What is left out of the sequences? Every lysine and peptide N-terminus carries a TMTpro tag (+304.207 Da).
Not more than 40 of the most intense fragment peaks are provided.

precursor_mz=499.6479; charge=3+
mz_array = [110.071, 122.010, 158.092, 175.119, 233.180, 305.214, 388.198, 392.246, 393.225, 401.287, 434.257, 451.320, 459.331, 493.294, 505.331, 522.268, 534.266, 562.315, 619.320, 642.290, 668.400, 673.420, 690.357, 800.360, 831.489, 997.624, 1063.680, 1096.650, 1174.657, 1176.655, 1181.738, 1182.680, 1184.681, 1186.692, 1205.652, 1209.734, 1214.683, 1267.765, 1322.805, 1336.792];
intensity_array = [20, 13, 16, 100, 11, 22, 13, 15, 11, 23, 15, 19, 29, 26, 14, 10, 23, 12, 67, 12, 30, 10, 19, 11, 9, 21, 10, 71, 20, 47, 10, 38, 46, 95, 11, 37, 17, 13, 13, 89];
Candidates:
1. EKTELLR - 45%
2. EKTEIIR - 45%
3. another sequence or form - 10%
Mass alone cannot separate the I and L versions.
Neutral mass: 1495.922 Da
Explained peaks, assuming the first: 158.092 y1-NH3+ | 175.119 y1+ | 305.214 cleaved tag | 401.287 y3+ | 434.257 b1+ | 1063.680 y6+ | 1096.650 b4+ | 1181.738 a5+ | 1209.734 b5+

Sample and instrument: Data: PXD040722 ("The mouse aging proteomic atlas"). The sample was prepared from Mus musculus. Sample details: strain: C57BL/6J; genotype: wild type; mixed in run: ages 6, 15, 24 and 30 months. Proteolytic enzyme: trypsin. Instrument for these spectra: Orbitrap Fusion Lumos.